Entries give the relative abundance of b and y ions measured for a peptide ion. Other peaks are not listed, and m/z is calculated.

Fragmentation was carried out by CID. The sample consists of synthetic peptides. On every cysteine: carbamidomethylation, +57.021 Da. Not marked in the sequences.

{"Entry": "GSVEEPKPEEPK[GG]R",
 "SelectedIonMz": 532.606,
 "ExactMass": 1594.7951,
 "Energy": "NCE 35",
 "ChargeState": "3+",
 "mz": [175.119,244.129,257.658,373.172,412.711,417.257,435.227,477.232,499.275,502.214,514.310,541.754,547.801,612.323,643.352,676.844,711.349,726.378,727.362,869.448],
 "intensity": [1,2,5,6,1,3,8,2,5,13,25,2,46,38,3,100,9,15,9,4],
 "ion": ["y1","b3","y3^2","b4","b8^2","y2","y6^2","b9^2","y7^2","b5","y3","b10^2","y8^2","y9^2","y4","y10^2","b12^2","y11^2","b7","y6"]}

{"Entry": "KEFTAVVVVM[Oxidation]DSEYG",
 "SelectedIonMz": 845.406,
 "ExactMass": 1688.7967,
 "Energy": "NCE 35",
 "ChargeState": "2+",
 "mz": [368.145,405.213,455.177,487.289,506.261,560.807,570.204,577.298,618.321,661.837,676.366,717.240,726.358,775.435,807.890,816.308,874.503,915.376,973.572,1014.445,1113.513,1120.607,1184.550,1235.634,1285.598,1322.666,1432.667,1451.709],
 "intensity": [3,3,3,4,4,4,8,11,4,4,58,54,18,100,42,88,100,54,59,46,11,12,4,7,1,5,1,18],
 "ion": ["y3","b3","y4","b9^2","b4","b10^2","y5","b5","b11^2","b12^2","b6","y6","b13^2","b7","b14^2","y7","b8","y8","b9","y9","y10","b10","y11","b11","y12","b12","y13","b13"]}

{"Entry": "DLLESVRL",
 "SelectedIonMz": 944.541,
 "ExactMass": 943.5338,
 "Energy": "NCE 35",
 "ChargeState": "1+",
 "mz": [342.202,387.271,471.245,474.303,558.277,603.346,716.430,813.446,829.514],
 "intensity": [1,1,2,16,2,2,15,17,100],
 "ion": ["b3","y3","b4","y4","b5","y5","y6","b7","y7"]}

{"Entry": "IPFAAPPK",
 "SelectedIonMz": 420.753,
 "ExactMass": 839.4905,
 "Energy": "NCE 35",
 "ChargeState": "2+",
 "mz": [147.113,211.144,244.166,315.684,341.218,358.213,364.211,412.255,429.250,483.293,500.287,597.340,630.361,694.392,727.414],
 "intensity": [2,8,1,11,10,4,100,13,1,7,7,2,28,2,9],
 "ion": ["y1","b2","y2","y6^2","y3","b3","y7^2","y4","b4","y5","b5","b6","y6","b7","y7"]}

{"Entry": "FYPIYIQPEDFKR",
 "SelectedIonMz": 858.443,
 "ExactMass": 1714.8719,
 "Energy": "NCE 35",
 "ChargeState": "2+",
 "mz": [311.139,408.192,450.282,521.276,565.309,598.309,684.339,694.352,703.377,784.909,791.405,797.423,919.463,925.482,1032.547,1195.611,1308.695,1405.747],
 "intensity": [2,1,3,2,1,6,4,3,100,4,29,8,15,5,14,14,2,6],
 "ion": ["b2","b3","y3","b4","y4","y9^2","b5","y5","y11^2","y12^2","y6","b6","y7","b7","y8","y9","y10","y11"]}

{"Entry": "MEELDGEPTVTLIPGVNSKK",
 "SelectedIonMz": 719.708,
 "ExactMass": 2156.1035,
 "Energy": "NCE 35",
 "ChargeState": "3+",
 "mz": [261.090,288.179,316.690,362.240,365.216,390.133,421.758,476.283,478.300,503.217,528.824,575.351,578.358,618.244,628.882,632.373,675.265,677.409,729.425,741.930,770.441,804.308,827.954,842.509,884.496,901.361,949.017,955.594,1002.408,1006.006,1013.539,1056.641,1101.477,1202.525,1315.609,1353.810,1428.693],
 "intensity": [8,1,1,2,17,13,6,6,4,9,4,21,4,12,4,9,15,20,100,4,24,16,29,16,18,9,26,6,2,3,12,7,4,3,11,2,4],
 "ion": ["b2","y5^2","y6^2","y3","y7^2","b3","y8^2","y4","y9^2","b4","y10^2","y5","y11^2","b5","y12^2","y6","b6","y13^2","y7","y14^2","y15^2","b7","y16^2","y8","y17^2","b8","y18^2","y9","b9","b19^2","y19^2","y10","b10","b11","b12","y13","b13"]}

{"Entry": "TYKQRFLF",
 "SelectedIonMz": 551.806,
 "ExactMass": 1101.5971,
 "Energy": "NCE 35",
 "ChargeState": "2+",
 "mz": [166.086,261.140,265.118,279.170,291.674,339.190,393.213,412.724,419.750,426.239,469.266,501.282,521.272,582.340,677.373,710.398,824.441,838.493,937.525],
 "intensity": [13,4,20,6,3,4,5,6,77,3,100,25,14,16,7,61,11,49,14],
 "ion": ["y1","b4^2","b2","y2","y4^2","b5^2","b3","b6^2","y6^2","y3","b7^2","y7^2","b4","y4","b5","y5","b6","y6","b7"]}

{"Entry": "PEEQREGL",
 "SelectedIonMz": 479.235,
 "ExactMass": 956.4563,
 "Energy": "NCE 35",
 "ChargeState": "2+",
 "mz": [189.123,227.103,318.166,320.656,356.145,366.188,385.177,413.688,430.709,474.267,602.326,640.305,731.368,769.348,826.369,860.411],
 "intensity": [2,40,1,6,19,1,19,30,1,12,29,8,100,3,5,30],
 "ion": ["y2","b2","y3","b5^2","b3","y6^2","b6^2","b7^2","y7^2","y4","y5","b5","y6","b6","b7","y7"]}